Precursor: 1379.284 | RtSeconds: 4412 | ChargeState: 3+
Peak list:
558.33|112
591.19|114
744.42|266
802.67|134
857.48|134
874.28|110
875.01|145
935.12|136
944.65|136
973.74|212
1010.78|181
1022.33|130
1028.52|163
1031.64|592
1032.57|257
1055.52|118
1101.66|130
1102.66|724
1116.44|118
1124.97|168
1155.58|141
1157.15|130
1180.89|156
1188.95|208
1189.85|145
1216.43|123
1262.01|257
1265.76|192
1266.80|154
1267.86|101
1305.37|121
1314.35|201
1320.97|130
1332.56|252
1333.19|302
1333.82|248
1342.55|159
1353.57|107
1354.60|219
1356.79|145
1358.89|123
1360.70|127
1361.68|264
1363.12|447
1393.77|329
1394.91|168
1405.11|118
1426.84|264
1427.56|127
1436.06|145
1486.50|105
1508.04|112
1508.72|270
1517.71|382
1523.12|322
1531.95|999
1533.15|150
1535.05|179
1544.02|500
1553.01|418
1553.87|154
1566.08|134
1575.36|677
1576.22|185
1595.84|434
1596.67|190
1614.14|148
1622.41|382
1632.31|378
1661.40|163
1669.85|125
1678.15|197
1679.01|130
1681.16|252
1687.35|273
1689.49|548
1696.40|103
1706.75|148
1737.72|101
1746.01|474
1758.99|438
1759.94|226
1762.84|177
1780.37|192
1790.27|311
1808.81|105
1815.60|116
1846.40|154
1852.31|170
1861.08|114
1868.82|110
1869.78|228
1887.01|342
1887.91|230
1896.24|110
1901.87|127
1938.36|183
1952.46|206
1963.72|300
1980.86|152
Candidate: EWEEAINNSPWDHMSHVWQYSDQYASSIGEAAALGR via the M+1 peak (30%); else EWEEAINNSPWDHMSHVWQ(+0.98)YSDQYASSIGEAAALGR (30%); else EWEEAIN(+0.98)NSPWDHMSHVWQYSDQYASSIGEAAALGR (10%); else EWEEAINNSPWDHMSHVWQYSDQ(+0.98)YASSIGEAAALGR (5%)
Fragment ions (top candidate):
m/z 558.33: y6+
m/z 744.42: y8+
m/z 857.48: y9+
m/z 944.65: y10+
m/z 1031.64: y11+
m/z 1102.66: y12+
m/z 1265.76: y13+
m/z 1393.77: y14+
m/z 1508.72: y15+
m/z 1595.84: y16+
m/z 1758.99: y17+
m/z 1887.01: y18+
m/z 1531.95: y27++
m/z 1575.36: y28++
m/z 1632.31: y29++
m/z 1689.49: y30++
m/z 1746.01: y31++
m/z 1356.79: b11+
m/z 1124.97: b18++
m/z 1314.35: b21++
m/z 1553.01: b25++
m/z 1696.40: b28++
m/z 1952.46: b34++
m/z 1980.86: b35++
m/z 1055.52: b9-H2O+
m/z 1808.81: b15-H2O+
m/z 1426.84: b23-H2O++
m/z 1687.35: b28-H2O++
m/z 1780.37: b30-H2O++
m/z 1032.57: y11+ iso1
m/z 1266.80: y13+ iso1
m/z 1394.91: y14+ iso1
m/z 1596.67: y16+ iso1
m/z 1759.94: y17+ iso1
m/z 1887.91: y18+ iso1

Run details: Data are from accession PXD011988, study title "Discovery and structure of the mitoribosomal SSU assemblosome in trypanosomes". The specimen is from Trypanosoma brucei brucei TREU927. The sample: strain: TREU927; material: affinity-purified mitoribosomal small subunit assembly intermediate. enzyme=trypsin. MS instrument: LTQ Orbitrap Elite. Low-resolution MS/MS; allow 0.5 m/z on fragment masses.